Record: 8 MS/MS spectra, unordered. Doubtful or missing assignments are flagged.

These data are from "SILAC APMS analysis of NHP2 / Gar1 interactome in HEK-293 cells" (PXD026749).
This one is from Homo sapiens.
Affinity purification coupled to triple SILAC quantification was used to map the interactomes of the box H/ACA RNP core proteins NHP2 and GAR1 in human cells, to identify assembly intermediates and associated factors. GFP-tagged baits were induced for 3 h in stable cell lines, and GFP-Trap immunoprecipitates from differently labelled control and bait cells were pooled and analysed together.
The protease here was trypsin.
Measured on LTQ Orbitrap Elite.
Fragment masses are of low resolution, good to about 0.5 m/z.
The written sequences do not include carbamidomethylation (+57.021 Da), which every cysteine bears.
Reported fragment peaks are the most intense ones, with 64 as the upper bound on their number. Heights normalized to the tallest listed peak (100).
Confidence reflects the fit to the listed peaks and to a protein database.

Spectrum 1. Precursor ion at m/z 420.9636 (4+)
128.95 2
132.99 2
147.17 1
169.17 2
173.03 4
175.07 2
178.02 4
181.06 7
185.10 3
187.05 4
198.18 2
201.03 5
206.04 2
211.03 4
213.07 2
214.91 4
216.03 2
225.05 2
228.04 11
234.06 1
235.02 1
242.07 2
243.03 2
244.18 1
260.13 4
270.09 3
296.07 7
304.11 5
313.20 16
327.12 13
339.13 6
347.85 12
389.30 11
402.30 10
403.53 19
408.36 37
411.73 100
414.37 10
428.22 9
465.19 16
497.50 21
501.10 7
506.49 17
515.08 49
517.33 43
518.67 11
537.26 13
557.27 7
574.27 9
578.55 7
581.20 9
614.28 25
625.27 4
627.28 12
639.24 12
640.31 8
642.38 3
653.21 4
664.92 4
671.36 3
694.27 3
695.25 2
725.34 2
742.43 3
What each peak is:
181.06 → y1 +R[Label:13C(6)]
296.07 → y2 +D
428.22 → y3 +K[Label:2H(4)]
557.27 → y4 +E
465.19 → y8^2
515.08 → y9^2 +V
389.30 → y10^3 +H
664.92 → y11^2 +Y
653.21 → b5
327.12 → b5^2
627.28 → b11^2
574.27 → y10-18^2
497.50 → b9-18^2
Best match: HSQYHVDGSLEK[Label:2H(4)]DR[Label:13C(6)], almost certain
Calculated monoisotopic mass: 1679.8261 Da
Protein: Serine/threonine-protein phosphatase PGAM5, mitochondrial (PGAM5, Q96HS1)
Location: 105-118

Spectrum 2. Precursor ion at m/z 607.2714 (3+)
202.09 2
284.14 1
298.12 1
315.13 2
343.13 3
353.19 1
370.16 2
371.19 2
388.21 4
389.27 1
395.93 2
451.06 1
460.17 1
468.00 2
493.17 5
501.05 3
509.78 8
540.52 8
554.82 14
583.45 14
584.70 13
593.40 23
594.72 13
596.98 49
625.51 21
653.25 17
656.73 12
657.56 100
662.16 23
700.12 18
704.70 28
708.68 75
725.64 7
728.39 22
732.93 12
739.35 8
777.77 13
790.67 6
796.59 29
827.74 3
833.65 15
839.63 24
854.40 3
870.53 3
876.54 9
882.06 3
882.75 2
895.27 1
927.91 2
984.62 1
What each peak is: no ion series assigned
Best match: unidentified

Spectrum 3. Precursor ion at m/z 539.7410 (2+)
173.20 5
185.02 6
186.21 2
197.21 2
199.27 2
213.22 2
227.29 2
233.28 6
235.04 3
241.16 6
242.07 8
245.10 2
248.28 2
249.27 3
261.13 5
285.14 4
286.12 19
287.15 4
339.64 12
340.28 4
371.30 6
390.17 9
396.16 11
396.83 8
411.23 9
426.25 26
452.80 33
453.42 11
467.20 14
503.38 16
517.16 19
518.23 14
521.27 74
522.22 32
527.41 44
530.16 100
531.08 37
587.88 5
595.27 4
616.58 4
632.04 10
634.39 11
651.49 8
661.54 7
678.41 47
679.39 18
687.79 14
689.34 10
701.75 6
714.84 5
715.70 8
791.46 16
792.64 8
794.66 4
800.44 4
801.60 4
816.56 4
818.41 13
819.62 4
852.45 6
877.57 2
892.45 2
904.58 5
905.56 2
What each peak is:
185.02 → y1 +R[Label:13C(6)15N(4)]
411.23 → y3 +PE
689.34 → y5 +YD
818.41 → y6 +E
261.13 → b2 +M[Oxidation]I
390.17 → b3 +E
800.44 → y6-18
233.28 → a2
Best match: M[Oxidation]IEYDPER[Label:13C(6)15N(4)], less likely

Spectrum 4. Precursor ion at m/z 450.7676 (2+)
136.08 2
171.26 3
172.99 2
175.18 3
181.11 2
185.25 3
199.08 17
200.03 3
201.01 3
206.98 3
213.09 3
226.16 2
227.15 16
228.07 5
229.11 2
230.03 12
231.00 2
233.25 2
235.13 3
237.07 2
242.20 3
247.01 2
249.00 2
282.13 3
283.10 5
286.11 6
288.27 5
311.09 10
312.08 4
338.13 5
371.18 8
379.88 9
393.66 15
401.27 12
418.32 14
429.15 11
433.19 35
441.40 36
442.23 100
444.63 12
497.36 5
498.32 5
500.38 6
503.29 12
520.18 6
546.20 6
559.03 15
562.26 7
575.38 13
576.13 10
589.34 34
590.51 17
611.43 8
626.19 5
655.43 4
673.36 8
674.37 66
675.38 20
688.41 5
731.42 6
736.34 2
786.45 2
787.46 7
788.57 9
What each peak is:
175.18 → y1 +R
288.27 → y2 +L
589.34 → y4 +WD
688.41 → y5 +V
401.27 → y6^2 +L
213.09 → b2 +VL
185.25 → a2
442.23 → parent-18^2
590.51 → y4 isotope
Best match: VLVWDLR, less likely

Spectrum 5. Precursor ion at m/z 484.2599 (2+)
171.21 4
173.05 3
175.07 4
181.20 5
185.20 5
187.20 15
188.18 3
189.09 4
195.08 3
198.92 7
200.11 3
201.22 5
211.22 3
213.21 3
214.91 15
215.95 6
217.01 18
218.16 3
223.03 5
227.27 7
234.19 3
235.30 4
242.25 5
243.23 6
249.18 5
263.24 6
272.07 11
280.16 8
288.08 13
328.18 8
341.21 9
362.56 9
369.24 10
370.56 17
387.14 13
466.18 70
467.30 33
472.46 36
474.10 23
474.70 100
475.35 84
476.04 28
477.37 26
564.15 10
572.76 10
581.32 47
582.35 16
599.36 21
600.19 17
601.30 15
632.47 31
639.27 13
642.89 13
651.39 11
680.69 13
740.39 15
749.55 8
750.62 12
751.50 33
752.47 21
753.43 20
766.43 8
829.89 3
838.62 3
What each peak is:
181.20 → y1 +R[Label:13C(6)]
280.16 → y2 +V
466.18 → y4 +SV
581.32 → y5 +D
751.50 → y7 +AV
217.01 → b2 +TD
288.08 → b3 +A
387.14 → b4 +V
263.24 → y2-17
198.92 → b2-18
369.24 → b4-18
189.09 → a2
475.35 → parent-18^2
582.35 → y5 isotope
752.47 → y7 isotope
Best match: TDAVDSVVR[Label:13C(6)], almost certain
Calculated monoisotopic mass: 966.5078 Da
Protein: Staphylococcal nuclease domain-containing protein 1 (SND1, Q7KZF4)
Location: 811-819

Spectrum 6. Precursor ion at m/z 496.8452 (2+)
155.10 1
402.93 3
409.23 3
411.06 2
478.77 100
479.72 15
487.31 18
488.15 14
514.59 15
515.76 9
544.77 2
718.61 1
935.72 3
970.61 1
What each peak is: no ion series assigned
Best match: unassigned

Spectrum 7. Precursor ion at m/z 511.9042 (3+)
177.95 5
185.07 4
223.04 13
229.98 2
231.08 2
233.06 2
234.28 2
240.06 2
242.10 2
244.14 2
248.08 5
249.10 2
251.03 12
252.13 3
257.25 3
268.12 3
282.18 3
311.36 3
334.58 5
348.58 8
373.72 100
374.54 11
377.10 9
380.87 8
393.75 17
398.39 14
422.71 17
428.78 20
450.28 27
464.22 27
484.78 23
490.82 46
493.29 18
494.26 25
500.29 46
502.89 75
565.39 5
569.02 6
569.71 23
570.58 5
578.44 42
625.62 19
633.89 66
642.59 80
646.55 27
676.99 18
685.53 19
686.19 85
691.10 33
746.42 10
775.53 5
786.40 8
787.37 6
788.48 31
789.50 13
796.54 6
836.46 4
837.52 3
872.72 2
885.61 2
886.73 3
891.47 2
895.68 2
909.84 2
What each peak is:
185.07 → y1 +R[Label:13C(6)15N(4)]
786.40 → y6
393.75 → y6^2
450.28 → y7^2 +L
578.44 → y9^2 +QQ
642.59 → y10^2 +Q
428.78 → y10^3
686.19 → y11^2 +S
251.03 → b2 +YS
493.29 → y4-17
676.99 → y11-18^2
223.04 → a2
Best match: YSQQQLM[Oxidation]ETSHR[Label:13C(6)15N(4)], almost certain
Calculated monoisotopic mass: 1532.6917 Da
Protein: Beta-galactosidase (lacZ, P00722)
Location: 963-974

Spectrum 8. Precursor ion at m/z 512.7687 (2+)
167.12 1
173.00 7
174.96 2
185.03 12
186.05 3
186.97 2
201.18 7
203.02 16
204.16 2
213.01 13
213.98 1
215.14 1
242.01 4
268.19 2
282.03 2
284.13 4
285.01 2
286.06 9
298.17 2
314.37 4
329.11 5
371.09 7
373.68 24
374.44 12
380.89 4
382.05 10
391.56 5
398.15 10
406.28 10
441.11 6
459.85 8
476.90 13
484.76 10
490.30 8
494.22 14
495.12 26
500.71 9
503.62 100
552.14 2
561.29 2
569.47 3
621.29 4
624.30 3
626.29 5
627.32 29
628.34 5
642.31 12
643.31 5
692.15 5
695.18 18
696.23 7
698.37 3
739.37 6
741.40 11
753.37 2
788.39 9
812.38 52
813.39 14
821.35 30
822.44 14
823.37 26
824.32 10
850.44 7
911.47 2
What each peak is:
286.06 → y2 +TR[Label:13C(6)15N(4)]
627.32 → y5 +PED
741.40 → y6 +N
371.09 → y6^2
812.38 → y7 +A
213.01 → b2 +IV
284.13 → b3 +A
398.15 → b4 +N
495.12 → b5 +P
624.30 → b6 +E
739.37 → b7 +D
268.19 → y2-18
823.37 → b8-17
185.03 → y1 or a2
503.62 → parent-18^2
628.34 → y5 isotope
813.39 → y7 isotope
824.32 → b8-17 isotope
Best match: IVANPEDTR[Label:13C(6)15N(4)], almost certain
Calculated monoisotopic mass: 1023.5224 Da
Protein: Small ribosomal subunit protein uS15m (MRPS15, P82914)
Location: 115-123